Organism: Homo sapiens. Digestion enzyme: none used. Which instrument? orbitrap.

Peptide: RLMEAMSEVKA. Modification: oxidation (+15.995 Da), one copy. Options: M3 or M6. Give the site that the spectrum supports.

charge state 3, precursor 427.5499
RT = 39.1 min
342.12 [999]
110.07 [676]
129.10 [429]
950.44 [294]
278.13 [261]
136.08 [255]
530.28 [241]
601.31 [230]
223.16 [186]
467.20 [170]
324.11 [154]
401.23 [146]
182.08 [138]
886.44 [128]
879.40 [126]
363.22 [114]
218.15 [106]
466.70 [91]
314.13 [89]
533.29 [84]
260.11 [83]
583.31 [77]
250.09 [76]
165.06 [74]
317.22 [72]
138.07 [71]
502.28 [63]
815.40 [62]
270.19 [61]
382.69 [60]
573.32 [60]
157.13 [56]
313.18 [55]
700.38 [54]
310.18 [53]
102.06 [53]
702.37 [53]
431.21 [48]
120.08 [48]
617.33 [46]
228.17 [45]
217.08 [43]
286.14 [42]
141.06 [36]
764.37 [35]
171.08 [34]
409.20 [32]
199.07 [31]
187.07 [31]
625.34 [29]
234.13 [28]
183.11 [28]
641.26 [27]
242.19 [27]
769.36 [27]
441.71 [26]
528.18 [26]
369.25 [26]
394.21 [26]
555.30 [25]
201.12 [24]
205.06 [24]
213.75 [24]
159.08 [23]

So it is M6: RLMEAM[Oxidation]SEVKA. Take b3 at 401.23, b4 at 530.28 and b5 at 601.31: this evidence fits M6 and not M3.

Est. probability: 99%
Annotated peaks:
102.06 → imm. E
201.12 → b3^2
218.15 → y2
270.19 → b2
317.22 → y3
401.23 → b3
502.28 → a4
530.28 → b4
533.29 → y5
573.32 → a5
583.31 → b5-H2O
601.31 → b5